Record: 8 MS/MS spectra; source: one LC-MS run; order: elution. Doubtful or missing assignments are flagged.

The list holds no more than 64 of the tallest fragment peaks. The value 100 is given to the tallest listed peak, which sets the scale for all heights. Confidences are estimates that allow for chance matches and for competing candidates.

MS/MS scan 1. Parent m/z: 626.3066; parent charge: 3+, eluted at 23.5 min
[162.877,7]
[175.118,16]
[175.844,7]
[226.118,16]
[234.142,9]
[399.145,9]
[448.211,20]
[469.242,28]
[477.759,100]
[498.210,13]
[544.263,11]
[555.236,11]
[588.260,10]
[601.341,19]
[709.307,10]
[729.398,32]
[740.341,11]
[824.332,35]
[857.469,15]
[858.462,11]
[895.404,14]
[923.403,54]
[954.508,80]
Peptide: [Carbamyl]-VSHMGPDGVPQQQLGQR (fairly high, 85%)
Intensity explained: 78%
Ion assignments:
y1: 175.118
PQ internal: 226.118
y8-NH3++: 469.242
y8++: 477.759
b4: 498.210
b5: 555.236
y5: 601.341
y6: 729.398
b8: 824.332
a9: 895.404
b9: 923.403
y8: 954.508

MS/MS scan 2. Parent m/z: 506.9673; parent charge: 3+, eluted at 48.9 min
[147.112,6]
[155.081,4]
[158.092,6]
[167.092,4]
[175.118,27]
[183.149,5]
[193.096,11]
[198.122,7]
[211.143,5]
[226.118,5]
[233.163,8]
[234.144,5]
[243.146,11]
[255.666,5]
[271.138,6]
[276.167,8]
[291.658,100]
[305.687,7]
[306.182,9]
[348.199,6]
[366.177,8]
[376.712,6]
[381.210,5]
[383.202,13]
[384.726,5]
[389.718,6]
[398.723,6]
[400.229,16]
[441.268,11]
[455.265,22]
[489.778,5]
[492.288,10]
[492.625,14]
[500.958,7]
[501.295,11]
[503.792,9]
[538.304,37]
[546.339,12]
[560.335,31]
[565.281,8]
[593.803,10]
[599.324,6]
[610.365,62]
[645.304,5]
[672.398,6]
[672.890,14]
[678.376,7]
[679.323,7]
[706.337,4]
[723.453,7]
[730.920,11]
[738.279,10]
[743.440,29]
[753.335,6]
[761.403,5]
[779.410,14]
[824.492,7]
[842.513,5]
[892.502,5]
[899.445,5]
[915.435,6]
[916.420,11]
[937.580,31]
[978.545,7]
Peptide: [Carbamidomethyl]-RRPDLTLPLPQR (medium, 70%)
Ion assignments:
y1-NH3: 158.092
y1: 175.118
LP-CO internal: 183.149
PQ-CO internal: 198.122
LP internal: 211.143
PQ internal: 226.118
b3++: 234.144
b4++: 291.658
y5++: 305.687
b5++: 348.199
y3-NH3: 383.202
b6-H2O++: 389.718
b6++: 398.723
y3: 400.229
b7++: 455.265
precursor-H2O+++: 500.958
precursor-NH3+++: 501.295
b8++: 503.792
b9++: 560.335
b4-NH3: 565.281
y5: 610.365
b11++: 672.890
y6: 723.453
b6-NH3: 779.410
y7: 824.492
b7-NH3: 892.502
y8: 937.580

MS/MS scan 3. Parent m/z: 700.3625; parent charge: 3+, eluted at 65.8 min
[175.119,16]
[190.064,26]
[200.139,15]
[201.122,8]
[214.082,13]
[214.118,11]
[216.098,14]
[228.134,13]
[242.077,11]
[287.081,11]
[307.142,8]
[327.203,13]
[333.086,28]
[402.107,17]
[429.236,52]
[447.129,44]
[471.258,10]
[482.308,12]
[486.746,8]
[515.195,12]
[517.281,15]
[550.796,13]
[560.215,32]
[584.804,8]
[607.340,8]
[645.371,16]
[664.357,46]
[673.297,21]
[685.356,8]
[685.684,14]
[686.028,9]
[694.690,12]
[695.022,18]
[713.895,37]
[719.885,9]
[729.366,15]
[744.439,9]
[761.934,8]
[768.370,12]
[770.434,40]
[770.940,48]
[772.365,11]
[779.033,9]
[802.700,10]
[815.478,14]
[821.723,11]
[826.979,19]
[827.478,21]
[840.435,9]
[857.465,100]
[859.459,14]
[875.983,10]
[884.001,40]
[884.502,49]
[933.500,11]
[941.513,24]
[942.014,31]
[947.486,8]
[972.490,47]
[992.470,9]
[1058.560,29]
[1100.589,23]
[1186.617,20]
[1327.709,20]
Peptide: [Carbamidomethyl]-C[Carbamidomethyl]DNLLVNLKDPSRPIC[Carbamidomethyl]K (fairly high, 85%)
Intensity explained: 71%
Ion assignments:
a1: 190.064
NL-CO internal: 200.139
VN internal: 214.118
NL internal: 228.134
y2: 307.142
LVN internal: 327.203
b2: 333.086
y7++: 429.236
b3: 447.129
NLKD internal: 471.258
y8++: 486.746
y4: 517.281
y9++: 550.796
b4: 560.215
y10++: 607.340
y11++: 664.357
b5: 673.297
precursor-NH3+++: 694.690
precursor-NH3+++ M+1: 695.022
y12++: 713.895
y13++: 770.434
y13++ M+1: 770.940
b6: 772.365
y14++: 826.979
y14++ M+1: 827.478
b14++: 840.435
y7: 857.465
y15++: 884.001
y15++ M+1: 884.502
y16++: 941.513
y16++ M+1: 942.014
y8: 972.490
y9: 1100.589
y11: 1327.709

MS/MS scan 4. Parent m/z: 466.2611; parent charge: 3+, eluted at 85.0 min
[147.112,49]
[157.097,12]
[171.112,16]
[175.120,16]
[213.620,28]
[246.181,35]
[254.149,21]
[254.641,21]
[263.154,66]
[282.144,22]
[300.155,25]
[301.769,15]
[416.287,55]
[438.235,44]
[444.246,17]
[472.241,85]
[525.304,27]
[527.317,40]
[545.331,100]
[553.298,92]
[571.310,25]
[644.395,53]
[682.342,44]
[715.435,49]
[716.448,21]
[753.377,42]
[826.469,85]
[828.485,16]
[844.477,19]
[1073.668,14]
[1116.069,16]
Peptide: KEDVVE[Dehydrated]AVEGIVK (medium, 70%); or KED[Dehydrated]VVEAVEGIVK (very low, 10%); or KE[Dehydrated]DVVEAVEGIVK (very low, 5%)
Ion assignments, assuming the first:
y1: 147.112
AV internal: 171.112
y2: 246.181
VE[Dehydrated]A internal: 282.144
AVE internal: 300.155
y4: 416.287
a4: 444.246
b4: 472.241
y5-H2O: 527.317
y5: 545.331
b5-H2O: 553.298
b5: 571.310
y6: 644.395
b6: 682.342
y7: 715.435
b7: 753.377
y8: 826.469

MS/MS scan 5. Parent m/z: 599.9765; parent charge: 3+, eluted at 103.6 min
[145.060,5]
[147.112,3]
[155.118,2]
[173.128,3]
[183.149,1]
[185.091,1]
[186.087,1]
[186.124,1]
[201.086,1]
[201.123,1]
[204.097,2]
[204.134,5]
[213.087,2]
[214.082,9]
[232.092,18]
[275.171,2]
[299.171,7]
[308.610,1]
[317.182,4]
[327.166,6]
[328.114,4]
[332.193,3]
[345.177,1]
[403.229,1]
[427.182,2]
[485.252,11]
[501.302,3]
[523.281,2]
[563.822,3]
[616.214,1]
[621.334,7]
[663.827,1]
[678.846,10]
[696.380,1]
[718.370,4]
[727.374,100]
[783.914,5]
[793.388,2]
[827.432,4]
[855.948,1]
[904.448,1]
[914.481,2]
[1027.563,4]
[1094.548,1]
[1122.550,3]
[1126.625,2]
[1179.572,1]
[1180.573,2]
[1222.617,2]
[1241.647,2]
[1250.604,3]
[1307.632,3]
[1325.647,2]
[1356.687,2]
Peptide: SGSLKLYYRE[Carbamidomethyl]YFSK (very low, 20%); or SGSLKLYYREYFSK[Carbamidomethyl] (very low, 15%)
Ion assignments, assuming the first:
b2: 145.060
y1: 147.112
SL-CO internal: 173.128
SL internal: 201.123
a3: 204.097
b3-H2O: 214.082
b3: 232.092
a4: 317.182
b4-H2O: 327.166
b4: 345.177
y10-H2O++: 718.370
y10++: 727.374
y11++: 783.914
y12++: 827.432
y13++: 855.948
y9-H2O: 1307.632
y9: 1325.647

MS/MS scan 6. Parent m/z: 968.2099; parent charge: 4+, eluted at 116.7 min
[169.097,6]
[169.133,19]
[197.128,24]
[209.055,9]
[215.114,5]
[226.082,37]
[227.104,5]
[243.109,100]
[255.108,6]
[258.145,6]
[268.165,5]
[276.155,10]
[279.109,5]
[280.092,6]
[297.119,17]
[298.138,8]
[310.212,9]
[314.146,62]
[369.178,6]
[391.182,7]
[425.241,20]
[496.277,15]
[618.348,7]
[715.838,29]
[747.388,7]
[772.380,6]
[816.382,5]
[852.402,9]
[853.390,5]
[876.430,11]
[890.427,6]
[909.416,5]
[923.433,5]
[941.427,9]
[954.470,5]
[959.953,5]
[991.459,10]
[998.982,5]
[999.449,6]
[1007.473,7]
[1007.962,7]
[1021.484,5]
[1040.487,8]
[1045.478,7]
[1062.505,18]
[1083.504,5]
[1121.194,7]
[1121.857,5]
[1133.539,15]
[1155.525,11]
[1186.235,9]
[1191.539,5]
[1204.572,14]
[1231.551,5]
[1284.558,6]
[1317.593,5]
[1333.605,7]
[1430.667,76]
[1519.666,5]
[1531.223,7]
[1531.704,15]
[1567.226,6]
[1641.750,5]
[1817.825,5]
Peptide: NQAPVLDAPFANHLGN[Deamidated]GYSASSNLPEAAADEEKVDEK (medium, 70%); or NQAPVLDAPFANHLGNGYSASSN[Deamidated]LPEAAADEEKVDEK (very low, 15%)
Ion assignments, assuming the first:
AP internal: 169.097
PV-CO internal: 169.133
PV internal: 197.128
a2: 215.114
b2-NH3: 226.082
PE internal: 227.104
b2: 243.109
y2-H2O: 258.145
APV internal: 268.165
y2: 276.155
b3-NH3: 297.119
PEA internal: 298.138
PVL internal: 310.212
b3: 314.146
PEAA internal: 369.178
y3: 391.182
PVLD internal: 425.241
PVLDA internal: 496.277
y5: 618.348
y13++: 715.838
y6: 747.388
y14++: 772.380
y7: 876.430
y8: 991.459
y9-NH3: 1045.478
y9: 1062.505
y10: 1133.539
b23-NH3++: 1155.525
y34+++: 1186.235
y23++: 1191.539
y11: 1204.572
y12: 1333.605
y13: 1430.667
y29++: 1531.223

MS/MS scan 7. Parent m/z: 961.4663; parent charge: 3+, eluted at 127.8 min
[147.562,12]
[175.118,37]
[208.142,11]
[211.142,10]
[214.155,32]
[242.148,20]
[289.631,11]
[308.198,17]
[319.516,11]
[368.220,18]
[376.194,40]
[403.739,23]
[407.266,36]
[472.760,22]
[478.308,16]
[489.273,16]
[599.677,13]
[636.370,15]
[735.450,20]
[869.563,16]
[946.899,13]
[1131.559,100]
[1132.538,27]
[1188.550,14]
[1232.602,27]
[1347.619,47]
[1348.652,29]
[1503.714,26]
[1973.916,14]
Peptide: [Carbamidomethyl]-IASPPIVASC[Carbamidomethyl]YYGVDTPSSEELISNR (very low, 30%)
Ion assignments:
y1: 175.118
PI internal: 211.142
a2: 214.155
b2: 242.148
y3: 376.194
y4: 489.273
b6: 636.370
y10: 1131.559
y11: 1232.602
y12: 1347.619
y14: 1503.714

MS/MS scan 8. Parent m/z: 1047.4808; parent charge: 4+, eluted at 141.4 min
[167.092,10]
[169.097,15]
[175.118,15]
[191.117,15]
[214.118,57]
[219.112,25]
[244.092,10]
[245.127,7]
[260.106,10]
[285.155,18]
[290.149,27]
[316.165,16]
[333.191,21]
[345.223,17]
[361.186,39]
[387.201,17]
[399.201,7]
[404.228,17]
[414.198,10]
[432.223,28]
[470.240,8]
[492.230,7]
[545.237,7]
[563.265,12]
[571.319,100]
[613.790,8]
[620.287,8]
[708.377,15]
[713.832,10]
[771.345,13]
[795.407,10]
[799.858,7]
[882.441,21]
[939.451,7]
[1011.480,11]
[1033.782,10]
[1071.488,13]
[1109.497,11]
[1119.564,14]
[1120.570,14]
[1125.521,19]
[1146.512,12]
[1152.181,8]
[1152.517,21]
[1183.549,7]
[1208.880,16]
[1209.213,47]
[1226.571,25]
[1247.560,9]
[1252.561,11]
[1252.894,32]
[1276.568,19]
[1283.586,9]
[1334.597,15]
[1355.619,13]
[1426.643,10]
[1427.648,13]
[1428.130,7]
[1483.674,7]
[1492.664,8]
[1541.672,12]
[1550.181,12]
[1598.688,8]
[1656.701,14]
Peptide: AAAFAMGLQDIDESVH[Carbamidomethyl]VNAFSDALDDAETNESSHPEGIR (medium, 65%); or AAAFAMGLQDIDESVHVNAFSD[Carbamidomethyl]ALDDAETNESSHPEGIR (very low, 5%)
Ion assignments, assuming the first:
y1: 175.118
AF-CO internal: 191.117
b3: 214.118
AF internal: 219.112
QD internal: 244.092
AMG internal: 260.106
VNA internal: 285.155
AAF internal: 290.149
a4: 333.191
y3: 345.223
b4: 361.186
a5: 404.228
GLQD internal: 414.198
b5: 432.223
b6: 563.265
y5: 571.319
y11++: 613.790
b7: 620.287
y6: 708.377
y13++: 713.832
y14++: 771.345
y7: 795.407
y8: 882.441
y9: 1011.480
y30+++: 1109.497
y10: 1125.521
y31+++: 1152.181
y31+++ M+1: 1152.517
y33+++: 1208.880
y33+++ M+1: 1209.213
y11: 1226.571
y34+++: 1252.561
y34+++ M+1: 1252.894
y24++: 1334.597
y12: 1355.619
y13: 1426.643
y26++: 1427.648
y27-NH3++: 1483.674
y14: 1541.672
y15: 1656.701

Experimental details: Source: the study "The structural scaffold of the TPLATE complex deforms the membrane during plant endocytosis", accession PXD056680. The sample originates from Arabidopsis thaliana. The study determines the structure and flexibility of the plant TPLATE endocytic complex by integrative structural approaches including crosslinking mass spectrometry. Purified TPLATE complex crosslinked with DSSO in solution, reduced, alkylated, Trypsin/LysC digested; nanoLC on 50 cm μPAC C18 column, Orbitrap Fusion Lumos data-dependent acquisition with stepped HCD. Protein cleavage by trypsin.